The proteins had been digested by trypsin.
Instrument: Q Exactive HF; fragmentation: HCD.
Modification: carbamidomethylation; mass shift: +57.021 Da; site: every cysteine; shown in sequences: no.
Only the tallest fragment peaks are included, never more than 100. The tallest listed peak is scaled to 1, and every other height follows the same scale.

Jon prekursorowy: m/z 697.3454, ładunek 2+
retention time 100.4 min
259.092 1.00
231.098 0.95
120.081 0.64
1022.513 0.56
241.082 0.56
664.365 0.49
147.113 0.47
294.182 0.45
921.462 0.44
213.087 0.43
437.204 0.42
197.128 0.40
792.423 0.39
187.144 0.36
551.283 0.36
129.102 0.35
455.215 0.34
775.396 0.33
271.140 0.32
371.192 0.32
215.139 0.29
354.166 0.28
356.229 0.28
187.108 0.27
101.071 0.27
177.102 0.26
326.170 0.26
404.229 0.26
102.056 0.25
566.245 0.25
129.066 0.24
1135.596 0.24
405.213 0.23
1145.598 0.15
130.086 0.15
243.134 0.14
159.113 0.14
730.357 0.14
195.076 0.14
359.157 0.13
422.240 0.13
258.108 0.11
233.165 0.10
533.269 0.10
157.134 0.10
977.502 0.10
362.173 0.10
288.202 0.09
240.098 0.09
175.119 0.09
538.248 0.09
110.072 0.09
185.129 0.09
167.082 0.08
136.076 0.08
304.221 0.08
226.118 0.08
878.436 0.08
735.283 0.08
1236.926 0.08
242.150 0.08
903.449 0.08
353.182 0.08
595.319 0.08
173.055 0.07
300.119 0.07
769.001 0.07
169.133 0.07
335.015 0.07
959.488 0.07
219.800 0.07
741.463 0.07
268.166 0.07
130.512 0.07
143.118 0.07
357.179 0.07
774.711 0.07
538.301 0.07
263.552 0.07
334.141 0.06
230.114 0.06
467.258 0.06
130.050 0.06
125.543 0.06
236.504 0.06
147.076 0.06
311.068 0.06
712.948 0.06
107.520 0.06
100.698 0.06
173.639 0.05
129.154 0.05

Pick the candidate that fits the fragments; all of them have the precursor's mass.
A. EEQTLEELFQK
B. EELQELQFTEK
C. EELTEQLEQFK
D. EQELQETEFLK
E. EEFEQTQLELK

C, namely EELTEQLEQFK. Number of matched b and y ions: 5 for A, 4 for B, 10 for C, 2 for D and 3 for E.

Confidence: almost certain, 99%
Marked peaks: 147.113 = y1; 294.182 = y2; 422.240 = y3; 551.283 = y4; 664.365 = y5; 792.423 = y6; 921.462 = y7; 1022.513 = y8; 1135.596 = y9; 259.092 = b2; 129.102 = y1-H2O; 130.086 = y1-NH3; 404.229 = y3-H2O; 405.213 = y3-NH3; 533.269 = y4-H2O; 775.396 = y6-NH3; 903.449 = y7-H2O; 241.082 = b2-H2O; 354.166 = b3-H2O; 455.215 = b4-H2O; 102.056 = a1; 231.098 = a2; 187.144 = int LT-CO; 197.128 = int LT-H2O; 215.139 = int LT; 230.114 = int EQ-CO; 240.098 = int EQ-H2O; 242.150 = int QL; 243.134 = int EL; 258.108 = int EQ; 353.182 = int EQL-H2O; 359.157 = int TEQ; 371.192 = int EQL; 101.071 = imm(Q); 120.081 = imm(F)